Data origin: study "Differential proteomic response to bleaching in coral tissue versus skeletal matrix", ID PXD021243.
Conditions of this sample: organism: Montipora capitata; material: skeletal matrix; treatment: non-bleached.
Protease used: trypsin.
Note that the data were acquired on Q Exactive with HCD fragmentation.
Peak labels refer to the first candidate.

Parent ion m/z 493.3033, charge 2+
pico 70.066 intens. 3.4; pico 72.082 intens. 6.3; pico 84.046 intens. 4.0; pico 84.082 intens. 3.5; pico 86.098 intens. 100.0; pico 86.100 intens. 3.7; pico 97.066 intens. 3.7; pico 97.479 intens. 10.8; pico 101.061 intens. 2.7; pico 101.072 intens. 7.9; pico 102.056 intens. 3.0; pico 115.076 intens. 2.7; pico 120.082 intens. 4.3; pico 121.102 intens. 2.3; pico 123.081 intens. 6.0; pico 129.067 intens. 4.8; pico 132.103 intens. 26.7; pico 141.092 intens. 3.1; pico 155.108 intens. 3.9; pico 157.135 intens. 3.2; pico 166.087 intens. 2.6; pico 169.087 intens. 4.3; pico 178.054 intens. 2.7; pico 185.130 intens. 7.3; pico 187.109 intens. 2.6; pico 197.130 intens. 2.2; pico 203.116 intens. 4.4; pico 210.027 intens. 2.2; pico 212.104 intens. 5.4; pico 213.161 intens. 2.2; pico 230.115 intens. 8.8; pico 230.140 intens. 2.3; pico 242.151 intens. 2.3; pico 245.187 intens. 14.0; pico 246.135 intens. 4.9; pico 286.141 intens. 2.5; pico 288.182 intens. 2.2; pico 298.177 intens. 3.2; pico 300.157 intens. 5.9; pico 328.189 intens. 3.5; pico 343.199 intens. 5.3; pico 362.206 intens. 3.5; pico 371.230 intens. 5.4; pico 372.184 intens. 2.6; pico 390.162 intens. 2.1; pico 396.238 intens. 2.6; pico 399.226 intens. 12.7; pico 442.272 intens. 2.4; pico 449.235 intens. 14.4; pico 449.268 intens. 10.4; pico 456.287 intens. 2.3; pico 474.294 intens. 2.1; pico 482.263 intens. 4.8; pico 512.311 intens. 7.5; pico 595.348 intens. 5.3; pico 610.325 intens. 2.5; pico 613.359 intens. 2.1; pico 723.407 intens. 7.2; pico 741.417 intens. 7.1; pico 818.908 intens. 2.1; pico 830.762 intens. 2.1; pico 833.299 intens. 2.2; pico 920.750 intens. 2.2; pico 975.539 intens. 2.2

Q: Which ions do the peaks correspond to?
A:
m/z 132.103: y1+ +L
m/z 245.187: y2+ +L
m/z 474.294: y4+ +TQ
m/z 185.130: b2+ +IA
m/z 300.157: b3+ +D
m/z 399.226: b4+ +V
m/z 512.311: b5+ +L
m/z 613.359: b6+ +T
m/z 741.417: b7+ +Q
m/z 456.287: y4-H2O+
m/z 595.348: b6-H2O+
m/z 723.407: b7-H2O+
m/z 157.135: a2+
m/z 371.230: a4+
m/z 212.104: TQ-H2O internal
m/z 213.161: VL internal
m/z 230.115: TQ internal
m/z 242.151: QL internal
m/z 286.141: ADV internal
m/z 328.189: DVL internal
m/z 343.199: LTQ internal
m/z 442.272: VLTQ internal
m/z 72.082: immonium V
m/z 84.046: immonium Q-NH3
m/z 86.098: immonium L/I
m/z 101.072: immonium Q

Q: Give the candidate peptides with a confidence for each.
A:
#1 IADVLTQLL, very strong

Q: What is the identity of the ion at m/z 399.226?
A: m/z 399.226 is labelled b4+, which refers to the first 4 residues (IADV), charge 1+.

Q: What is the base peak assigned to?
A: m/z 86.098 corresponds to immonium L/I, i.e. the immonium ion of leucine or isoleucine.